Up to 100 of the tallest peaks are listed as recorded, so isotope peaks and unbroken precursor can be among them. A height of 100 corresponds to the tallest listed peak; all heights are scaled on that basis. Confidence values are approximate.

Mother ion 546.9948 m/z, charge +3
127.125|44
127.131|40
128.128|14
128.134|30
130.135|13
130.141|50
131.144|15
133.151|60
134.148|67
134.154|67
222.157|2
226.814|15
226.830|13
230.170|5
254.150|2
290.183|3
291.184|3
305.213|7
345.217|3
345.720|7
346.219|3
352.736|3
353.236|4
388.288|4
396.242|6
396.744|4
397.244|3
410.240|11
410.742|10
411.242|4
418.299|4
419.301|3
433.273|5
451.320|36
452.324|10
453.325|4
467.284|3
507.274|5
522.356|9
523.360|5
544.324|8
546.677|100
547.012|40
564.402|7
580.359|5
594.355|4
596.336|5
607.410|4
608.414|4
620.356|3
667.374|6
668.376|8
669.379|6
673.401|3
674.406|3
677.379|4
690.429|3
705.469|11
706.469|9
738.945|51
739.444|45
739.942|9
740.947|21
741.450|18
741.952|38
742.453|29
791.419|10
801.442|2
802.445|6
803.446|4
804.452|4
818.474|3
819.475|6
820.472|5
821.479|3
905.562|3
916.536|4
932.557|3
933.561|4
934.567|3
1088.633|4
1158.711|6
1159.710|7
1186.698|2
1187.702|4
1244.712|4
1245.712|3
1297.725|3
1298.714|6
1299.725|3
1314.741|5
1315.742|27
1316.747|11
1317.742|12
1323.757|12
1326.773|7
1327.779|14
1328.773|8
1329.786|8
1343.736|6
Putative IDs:
- (+304.21)-DSLGNVGQIK(+304.21): probable
Mods: a TMTpro tag on the N-terminus and a TMTpro tag on K10
Backbone bonds with an ion: 6 of 9
Source protein: Putative Pirin-related protein (Bd3227, Q6MID5)
Protein positions: 78-87
Observed mass: 1637.963 Da
Fragment annotation: 127.125 (reporter ion), 127.131 (reporter ion), 128.128 (reporter ion), 128.134 (reporter ion), 130.135 (reporter ion), 130.141 (reporter ion), 131.144 (reporter ion), 133.151 (reporter ion), 134.148 (reporter ion), 134.154 (reporter ion), 305.213 (whole tag), 451.320 (y1), 452.324 (y1 iso1), 453.325 (y1 iso2), 507.274 (b2), 564.402 (y2), 620.356 (b3), 677.379 (b4), 791.419 (b5)

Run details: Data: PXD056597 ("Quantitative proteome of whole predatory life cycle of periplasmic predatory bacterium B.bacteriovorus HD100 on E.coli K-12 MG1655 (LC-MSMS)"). Organism of origin: Bdellovibrio bacteriovorus HD100. Recorded for this sample: strain: HD100 and K-12 MG1655; material: cell pellet; genotype: wild type; medium: Ca/HEPES buffer. Proteins were subjected to digestion with trypsin. Mass spectrometer: Orbitrap Fusion Lumos.